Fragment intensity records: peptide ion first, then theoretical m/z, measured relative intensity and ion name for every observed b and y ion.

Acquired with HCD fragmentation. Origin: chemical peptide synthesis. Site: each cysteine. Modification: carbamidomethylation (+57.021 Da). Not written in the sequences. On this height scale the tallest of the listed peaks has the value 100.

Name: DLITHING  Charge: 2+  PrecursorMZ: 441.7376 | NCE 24
- 190.0822(6%) = y2
- 229.1183(53%) = b2
- 303.1663(2%) = y3
- 327.6821(8%) = y6(2+)
- 342.2024(7%) = b3
- 384.2242(2%) = y7(2+)
- 440.2252(10%) = y4
- 541.2729(50%) = y5
- 580.3090(7%) = b5
- 654.3569(100%) = y6
- 693.3930(6%) = b6
- 767.4410(2%) = y7

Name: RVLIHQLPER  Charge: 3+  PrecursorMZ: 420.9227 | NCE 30
- 175.1190(31%) = y1
- 256.1768(4%) = b2
- 310.2056(32%) = b5(2+)
- 369.2609(19%) = b3
- 374.2348(75%) = b6(2+)
- 390.2116(17%) = y6(2+)
- 401.2143(100%) = y3
- 430.7769(13%) = b7(2+)
- 482.3449(97%) = b4
- 503.2956(1%) = y8(2+)
- 514.2984(61%) = y4
- 543.8246(3%) = b9(2+)
- 619.4039(57%) = b5
- 642.3569(59%) = y5
- 747.4624(5%) = b6
- 779.4158(7%) = y6
- 860.5465(2%) = b7

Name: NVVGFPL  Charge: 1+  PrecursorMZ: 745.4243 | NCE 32
- 214.1186(65%) = b2
- 229.1547(100%) = y2
- 313.1870(24%) = b3
- 370.2085(49%) = b4
- 376.2231(11%) = y3
- 517.2769(15%) = b5

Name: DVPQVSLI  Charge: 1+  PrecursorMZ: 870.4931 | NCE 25
- 245.1860(1%) = y2
- 312.1554(1%) = b3
- 431.2864(3%) = y4
- 440.2140(14%) = b4
- 539.2824(28%) = b5
- 626.3144(9%) = b6
- 656.3978(100%) = y6
- 739.3985(9%) = b7

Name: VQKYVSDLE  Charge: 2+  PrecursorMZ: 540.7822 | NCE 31
- 148.0604(100%) = y1
- 228.1343(40%) = b2
- 261.1445(40%) = y2
- 356.2292(10%) = b3
- 410.7136(29%) = b7(2+)
- 519.2925(27%) = b4
- 618.3610(22%) = b5
- 820.4199(55%) = b7
- 853.4302(50%) = y7
- 981.4888(15%) = y8

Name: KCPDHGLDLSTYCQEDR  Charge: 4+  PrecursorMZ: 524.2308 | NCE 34
- 175.1190(49%) = y1
- 289.1329(11%) = b2
- 290.1459(31%) = y2
- 319.6394(3%) = b5(2+)
- 348.1501(10%) = b6(2+)
- 354.1425(13%) = y5(2+)
- 404.6922(3%) = b7(2+)
- 419.1885(40%) = y3
- 435.6742(4%) = y6(2+)
- 462.2056(92%) = b8(2+)
- 518.7477(45%) = b9(2+)
- 547.2471(80%) = y4
- 562.2637(15%) = b10(2+)
- 612.7875(17%) = b11(2+)
- 638.2715(8%) = b5
- 695.2930(3%) = b6
- 707.2777(100%) = y5
- 870.3411(17%) = y6
- 923.4040(10%) = b8
- 1036.4880(9%) = b9

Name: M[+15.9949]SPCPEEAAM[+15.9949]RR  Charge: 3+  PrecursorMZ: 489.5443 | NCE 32
- 175.1190(11%) = y1
- 235.0747(23%) = b2
- 310.6685(6%) = y5(2+)
- 332.1275(1%) = b3
- 375.1898(5%) = y6(2+)
- 439.7111(2%) = y7(2+)
- 488.2375(88%) = y8(2+)
- 568.2528(29%) = y9(2+)
- 616.7792(100%) = y10(2+)
- 620.3297(2%) = y5
- 660.2952(14%) = y11(2+)
- 975.4677(3%) = y8

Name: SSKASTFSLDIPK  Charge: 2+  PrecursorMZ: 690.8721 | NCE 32
- 147.1128(9%) = y1
- 175.0713(4%) = b2
- 244.1656(100%) = y2
- 303.1663(8%) = b3
- 357.2496(17%) = y3
- 374.2034(25%) = b4
- 461.2354(6%) = b5
- 472.2766(6%) = y4
- 512.7509(2%) = b10(2+)
- 562.2831(4%) = b6
- 585.3607(3%) = y5
- 603.8401(16%) = y11(2+)
- 647.3561(5%) = y12(2+)
- 672.3926(8%) = y6
- 709.3515(3%) = b7
- 796.3835(2%) = b8
- 819.4611(8%) = y7
- 909.4677(1%) = b9
- 920.5088(8%) = y8
- 1007.5408(24%) = y9
- 1024.4945(15%) = b10
- 1078.5779(23%) = y10
- 1137.5786(7%) = b11
- 1206.6729(2%) = y11

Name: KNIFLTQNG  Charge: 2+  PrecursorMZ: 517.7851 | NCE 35
- 190.0822(100%) = y2
- 243.1452(19%) = b2
- 308.6945(2%) = b5(2+)
- 318.1408(26%) = y3
- 356.2292(51%) = b3
- 359.2183(10%) = b6(2+)
- 419.1885(14%) = y4
- 503.2976(50%) = b4
- 532.2725(3%) = y5
- 616.3817(52%) = b5
- 679.3409(2%) = y6
- 717.4294(15%) = b6
- 792.4250(2%) = y7
- 845.4880(11%) = b7

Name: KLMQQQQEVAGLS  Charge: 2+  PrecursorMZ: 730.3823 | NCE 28
- 106.0499(3%) = y1
- 219.1339(41%) = y2
- 242.1863(4%) = b2
- 276.1554(14%) = y3
- 347.1925(26%) = y4
- 373.2268(13%) = b3
- 443.2342(29%) = b7(2+)
- 446.2609(6%) = y5
- 501.2854(20%) = b4
- 507.7555(100%) = b8(2+)
- 557.2897(59%) = b9(2+)
- 575.3035(7%) = y6
- 592.8082(37%) = b10(2+)
- 621.3190(68%) = b11(2+)
- 629.3439(22%) = b5
- 677.8610(12%) = b12(2+)
- 757.4025(25%) = b6
- 885.4611(26%) = b7
- 1014.5037(72%) = b8
- 1113.5721(69%) = b9
- 1184.6093(45%) = b10
- 1241.6307(92%) = b11

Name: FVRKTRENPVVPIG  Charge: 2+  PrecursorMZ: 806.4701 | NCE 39
- 189.1234(19%) = y2
- 247.1441(15%) = b2
- 286.1761(100%) = y3
- 403.2452(21%) = b3
- 459.2694(21%) = b7(2+)
- 516.2909(35%) = b8(2+)
- 564.8173(56%) = b9(2+)
- 614.3515(90%) = b10(2+)
- 663.8857(55%) = b11(2+)
- 712.4120(19%) = b12(2+)
- 1209.6949(19%) = y11